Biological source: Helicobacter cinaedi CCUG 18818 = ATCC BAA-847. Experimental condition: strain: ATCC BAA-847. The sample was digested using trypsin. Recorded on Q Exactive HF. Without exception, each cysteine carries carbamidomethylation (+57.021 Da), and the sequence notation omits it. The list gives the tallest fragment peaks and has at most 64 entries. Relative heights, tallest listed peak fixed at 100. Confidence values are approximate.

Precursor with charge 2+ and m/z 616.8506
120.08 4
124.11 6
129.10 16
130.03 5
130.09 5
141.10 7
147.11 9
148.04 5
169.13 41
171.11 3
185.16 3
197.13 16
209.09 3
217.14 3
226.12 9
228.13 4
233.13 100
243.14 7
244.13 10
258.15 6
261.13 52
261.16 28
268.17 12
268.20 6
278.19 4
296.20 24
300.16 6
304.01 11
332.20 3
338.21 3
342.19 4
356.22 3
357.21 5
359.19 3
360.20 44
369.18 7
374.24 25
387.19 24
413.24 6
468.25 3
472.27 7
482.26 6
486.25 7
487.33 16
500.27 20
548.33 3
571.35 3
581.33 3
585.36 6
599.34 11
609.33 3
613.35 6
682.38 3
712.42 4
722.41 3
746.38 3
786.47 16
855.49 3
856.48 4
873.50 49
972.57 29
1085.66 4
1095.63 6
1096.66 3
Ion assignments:
147.11  y1
261.16  y2
374.24  y3
487.33  y4
786.47  y7
873.50  y8
972.57  y9
1085.66  y10
261.13  b2
360.20  b3
746.38  b7
129.10  y1-18
130.09  y1-17
244.13  y2-17
357.21  y3-17
599.34  y5-17
712.42  y6-17
856.48  y8-17
197.13  b2-64
296.20  b3-64
342.19  b3-18
682.38  b7-64
233.13  a2
332.20  a3
171.11  int GI
228.13  int LN
243.14  int IE
258.15  int SGI
300.16  int GIE
356.22  int IEI
387.19  int SGIE
413.24  int GIEI
ID: M(ox)LVSGIEILNK, almost certain, 99%
Mods: oxidation on M1
Chemical formula: C54H97N13O17S
Bonds covered: 8 of 10
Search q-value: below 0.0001
Source protein: Fructose-1,6-bisphosphate aldolase, class II (fba, A0ABN0BAG8)
Position in protein: 1-11
Order not fixed by the main ion series: G5-E7